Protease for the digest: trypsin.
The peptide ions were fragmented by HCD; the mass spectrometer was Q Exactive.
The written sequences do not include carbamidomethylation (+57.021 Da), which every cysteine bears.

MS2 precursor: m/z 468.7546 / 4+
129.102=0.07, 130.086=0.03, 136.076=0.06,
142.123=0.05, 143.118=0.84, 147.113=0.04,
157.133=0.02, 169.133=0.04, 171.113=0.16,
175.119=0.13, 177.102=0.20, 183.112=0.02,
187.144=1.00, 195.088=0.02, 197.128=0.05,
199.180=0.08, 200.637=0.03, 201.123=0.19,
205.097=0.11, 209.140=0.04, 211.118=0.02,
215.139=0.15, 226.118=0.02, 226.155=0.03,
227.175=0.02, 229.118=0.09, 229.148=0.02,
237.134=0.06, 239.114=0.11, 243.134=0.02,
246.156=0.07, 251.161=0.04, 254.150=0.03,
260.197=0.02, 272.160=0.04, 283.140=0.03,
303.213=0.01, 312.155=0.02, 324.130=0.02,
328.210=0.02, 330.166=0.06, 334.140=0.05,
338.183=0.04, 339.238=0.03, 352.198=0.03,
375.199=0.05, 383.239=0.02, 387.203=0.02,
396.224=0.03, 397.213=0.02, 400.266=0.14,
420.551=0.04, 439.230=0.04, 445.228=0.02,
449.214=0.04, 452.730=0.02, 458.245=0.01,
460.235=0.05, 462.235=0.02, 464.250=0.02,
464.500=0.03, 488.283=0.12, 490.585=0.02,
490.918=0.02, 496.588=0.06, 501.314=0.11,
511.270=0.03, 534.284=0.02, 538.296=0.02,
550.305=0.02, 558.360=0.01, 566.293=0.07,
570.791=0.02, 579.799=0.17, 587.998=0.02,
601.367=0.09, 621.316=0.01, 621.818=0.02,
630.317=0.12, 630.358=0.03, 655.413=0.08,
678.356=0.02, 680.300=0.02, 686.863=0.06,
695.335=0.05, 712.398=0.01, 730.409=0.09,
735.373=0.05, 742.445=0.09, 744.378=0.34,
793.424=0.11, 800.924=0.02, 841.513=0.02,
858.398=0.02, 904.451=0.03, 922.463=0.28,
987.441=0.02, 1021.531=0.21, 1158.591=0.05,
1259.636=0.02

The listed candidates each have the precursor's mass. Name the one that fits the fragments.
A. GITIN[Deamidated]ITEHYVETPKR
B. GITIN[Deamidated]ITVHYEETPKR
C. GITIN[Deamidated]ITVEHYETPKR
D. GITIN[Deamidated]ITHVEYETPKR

The answer is D. Count the b and y ions that match: 21 for A, 22 for B, 23 for C and 26 for D.

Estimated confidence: 99%
Fragment matches: 187.14 IT-CO internal, 143.12 a_2, 744.38 y_12^2, 922.46 y_7, 1021.53 y_8, 201.12 IN[Deamidated]-CO internal, 579.80 y_9^2, 171.11 b_2, 215.14 IT internal, 400.27 y_3, 175.12 y_1, 630.32 y_10^2, 239.11 TH internal, 501.31 y_4, 793.42 y_6, 229.12 IN[Deamidated] internal, 496.59 y_12^3, 136.08 immonium Y, 330.17 TIN[Deamidated] internal, 237.13 HV internal, 686.86 y_11^2, 735.37 y_12-H2O^2, 1158.59 y_9, 197.13 IT-H2O internal, 338.18 THV internal, 420.55 y_10^3, 251.16 y_4^2, 209.14 HV-CO internal, 272.16 b_3, 200.64 y_3^2, 630.36 y_5, 226.16 PK internal, 254.15 b_3-H2O, 464.50 prec-NH3^4, 511.27 y_8^2, 352.20 ITH internal, 904.45 y_7-H2O, 1259.64 y_10, 534.28 y_13^3, 800.92 y_13^2, 621.82 b_11^2, 678.36 y_11-NH3^2, 452.73 y_7-H2O^2, 383.24 y_3-NH3, 211.12 TH-CO internal, 464.25 prec-H2O^4, 397.21 y_6^2, 312.16 TIN[Deamidated]-H2O internal, 570.79 y_9-H2O^2, 458.25 y_11^3, 303.21 y_2, 621.32 y_10-H2O^2